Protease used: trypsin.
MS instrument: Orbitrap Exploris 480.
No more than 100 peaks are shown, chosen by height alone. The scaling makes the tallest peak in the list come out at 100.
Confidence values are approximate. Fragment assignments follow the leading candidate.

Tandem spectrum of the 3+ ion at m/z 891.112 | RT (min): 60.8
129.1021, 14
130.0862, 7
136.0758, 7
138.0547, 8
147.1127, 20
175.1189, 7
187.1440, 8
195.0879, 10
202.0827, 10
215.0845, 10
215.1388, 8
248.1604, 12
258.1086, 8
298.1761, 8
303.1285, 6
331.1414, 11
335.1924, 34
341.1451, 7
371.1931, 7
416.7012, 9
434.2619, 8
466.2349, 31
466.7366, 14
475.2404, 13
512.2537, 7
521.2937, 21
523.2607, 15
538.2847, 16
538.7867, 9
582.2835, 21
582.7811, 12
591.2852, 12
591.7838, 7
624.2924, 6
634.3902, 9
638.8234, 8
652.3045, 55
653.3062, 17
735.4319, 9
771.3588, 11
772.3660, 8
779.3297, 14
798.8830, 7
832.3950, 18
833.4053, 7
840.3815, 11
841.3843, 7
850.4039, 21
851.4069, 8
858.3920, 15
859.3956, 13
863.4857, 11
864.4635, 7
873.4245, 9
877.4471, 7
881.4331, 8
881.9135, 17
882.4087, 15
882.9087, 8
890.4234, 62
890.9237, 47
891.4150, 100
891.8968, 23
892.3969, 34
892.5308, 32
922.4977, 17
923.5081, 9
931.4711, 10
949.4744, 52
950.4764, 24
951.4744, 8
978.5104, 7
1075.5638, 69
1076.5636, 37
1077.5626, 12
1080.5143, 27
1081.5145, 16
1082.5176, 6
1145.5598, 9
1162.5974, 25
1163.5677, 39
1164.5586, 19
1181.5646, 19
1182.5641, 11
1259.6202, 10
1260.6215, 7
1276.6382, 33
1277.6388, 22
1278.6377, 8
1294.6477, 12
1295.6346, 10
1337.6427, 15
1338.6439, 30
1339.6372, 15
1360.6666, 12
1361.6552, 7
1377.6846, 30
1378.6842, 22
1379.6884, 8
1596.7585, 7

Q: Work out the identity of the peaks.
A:
147.11  y1 +K
248.16  y2 +T
335.19  y3 +S
434.26  y4 +V
521.29  y5 +S
735.43  y7 +TL
863.49  y8 +Q
978.51  y9 +D
1075.56  y10 +P
538.28  y10++
1162.60  y11 +S
1276.64  y12 +N
638.82  y12++
1377.68  y13 +T
195.09  b2 +HG
523.26  b5 +TQV
652.30  b6 +E
850.40  b8 +PT
949.47  b9 +V
475.24  b9++
1080.51  b10 +M
1181.56  b11 +T
591.29  b11++
1294.65  b12 +L
1596.76  b15 +TNS
798.88  b15++
129.10  y1-H2O
130.09  y1-NH3
1145.56  y11-NH3
1259.62  y12-NH3
1360.67  y13-NH3
832.40  b8-H2O
416.70  b8-H2O++
931.47  b9-H2O
466.23  b9-H2O++
582.28  b11-H2O++
187.14  TL-CO internal
202.08  NS internal
215.14  TL internal
298.18  PTV internal
303.13  TNS internal
341.15  PDQ internal
466.74  b9-H2O++ M+1
538.79  y10++ M+1
582.78  b11-H2O++ M+1
591.78  b11++ M+1
653.31  b6 M+1
833.41  b8-H2O M+1
851.41  b8 M+1
950.48  b9 M+1
951.47  b9 M+2
1076.56  y10 M+1
1077.56  y10 M+2
1081.51  b10 M+1
1082.52  b10 M+2
1182.56  b11 M+1
1260.62  y12-NH3 M+1
1277.64  y12 M+1
1278.64  y12 M+2
1378.68  y13 M+1
1379.69  y13 M+2

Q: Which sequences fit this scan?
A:
* HGTQVEPTVMTLTNSPDQTLSVSTK (prob. 99%)

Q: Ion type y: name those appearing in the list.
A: y1, y2, y3, y4, y5, y7, y8, y9, y10, y11, y12 and y13.